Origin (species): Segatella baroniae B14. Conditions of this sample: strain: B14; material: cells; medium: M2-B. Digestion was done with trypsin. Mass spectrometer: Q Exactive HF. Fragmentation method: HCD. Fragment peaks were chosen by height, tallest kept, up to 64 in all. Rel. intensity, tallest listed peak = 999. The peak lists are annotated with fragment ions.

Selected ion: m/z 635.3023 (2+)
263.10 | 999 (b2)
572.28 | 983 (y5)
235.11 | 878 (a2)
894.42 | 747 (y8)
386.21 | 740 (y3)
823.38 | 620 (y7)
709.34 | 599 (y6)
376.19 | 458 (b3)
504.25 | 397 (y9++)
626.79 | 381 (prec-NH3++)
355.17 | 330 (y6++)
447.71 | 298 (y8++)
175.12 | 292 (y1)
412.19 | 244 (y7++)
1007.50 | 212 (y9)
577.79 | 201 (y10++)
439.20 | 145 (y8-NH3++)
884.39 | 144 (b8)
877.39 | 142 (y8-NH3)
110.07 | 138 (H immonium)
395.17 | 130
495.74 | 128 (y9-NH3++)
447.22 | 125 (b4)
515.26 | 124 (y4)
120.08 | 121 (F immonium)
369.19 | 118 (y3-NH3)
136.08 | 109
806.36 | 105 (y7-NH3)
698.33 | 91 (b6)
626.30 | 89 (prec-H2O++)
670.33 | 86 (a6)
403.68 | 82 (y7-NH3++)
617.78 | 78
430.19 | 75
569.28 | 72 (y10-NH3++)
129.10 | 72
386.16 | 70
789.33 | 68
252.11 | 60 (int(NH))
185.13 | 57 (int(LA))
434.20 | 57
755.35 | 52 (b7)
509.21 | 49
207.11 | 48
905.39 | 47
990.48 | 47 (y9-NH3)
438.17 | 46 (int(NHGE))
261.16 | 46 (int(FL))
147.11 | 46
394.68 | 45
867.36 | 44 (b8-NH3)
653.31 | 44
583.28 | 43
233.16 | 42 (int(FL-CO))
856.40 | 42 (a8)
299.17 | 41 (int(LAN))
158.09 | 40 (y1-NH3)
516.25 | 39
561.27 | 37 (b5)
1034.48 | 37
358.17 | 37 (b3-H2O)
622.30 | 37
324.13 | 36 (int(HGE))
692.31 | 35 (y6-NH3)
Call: DFLANHGEPNR
Estimated probability: 0.99
Modifications: none
Calculated monoisotopic mass: 1268.5898 Da
Share of listed intensity explained: 91%
Bonds covered: 9 of 10
Species: Segatella baroniae
Order not fixed by the main ion series: P9-N10